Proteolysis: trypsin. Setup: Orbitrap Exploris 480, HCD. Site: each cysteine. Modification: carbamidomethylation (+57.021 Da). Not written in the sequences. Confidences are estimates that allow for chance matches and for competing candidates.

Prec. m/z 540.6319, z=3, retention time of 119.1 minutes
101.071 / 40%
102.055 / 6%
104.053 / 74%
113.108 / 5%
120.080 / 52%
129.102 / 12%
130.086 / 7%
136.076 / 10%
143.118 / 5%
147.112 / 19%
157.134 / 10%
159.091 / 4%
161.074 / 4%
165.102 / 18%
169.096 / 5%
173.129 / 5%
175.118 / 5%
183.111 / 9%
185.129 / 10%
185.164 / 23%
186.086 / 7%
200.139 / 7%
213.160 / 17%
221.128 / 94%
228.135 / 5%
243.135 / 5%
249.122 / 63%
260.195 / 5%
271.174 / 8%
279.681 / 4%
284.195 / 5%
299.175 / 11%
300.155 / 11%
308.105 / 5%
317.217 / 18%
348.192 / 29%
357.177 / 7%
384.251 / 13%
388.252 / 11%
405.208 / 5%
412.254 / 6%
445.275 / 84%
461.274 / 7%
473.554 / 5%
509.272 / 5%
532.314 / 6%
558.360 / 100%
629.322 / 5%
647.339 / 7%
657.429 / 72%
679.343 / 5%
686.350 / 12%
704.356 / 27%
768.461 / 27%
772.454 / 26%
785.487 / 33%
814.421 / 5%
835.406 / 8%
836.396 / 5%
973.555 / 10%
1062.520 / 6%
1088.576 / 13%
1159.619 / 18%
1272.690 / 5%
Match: TFVLADGMQVLGAGLK
Confidence: 99%
Other contenders: none
PTMs: none
Elemental formula: C73H122N18O21S
Mass error: -0.9 ppm
Share of listed intensity explained: 85%
Bonds covered: 14 of 15
Precursor neutral mass: 1618.874 Da
What each peak is: y1 +K 147.112, y2 +L 260.195, y3 +G 317.217, y4 +A 388.252, y5 +G 445.275, y6 +L 558.360, y6^2 279.681, y7 +V 657.429, y8 +Q 785.487, y10 +GM 973.555, y11 +D 1088.576, y12 +A 1159.619, y13 +L 1272.690, b2 +TF 249.122, b3 +V 348.192, b4 +L 461.274, b5 +A 532.314, b6 +D 647.339, b7 +G 704.356, b8 +M 835.406, b10 +QV 1062.520, y1-H2O 129.102, y1-NH3 130.086, y6-NH3^2 271.174, y8-NH3 768.461, b6-H2O 629.322, b7-H2O 686.350, a2 221.128, int(LA-CO) 157.134, int(LA) 185.129, int(VL-CO) 185.164, int(GAG) 186.086, int(QV-CO) 200.139, int(VL) 213.160, int(QV) 228.135, int(VLA) 284.195, int(LAD) 300.155, int(LADG) 357.177, imm Q 101.071, imm M 104.053, imm F 120.080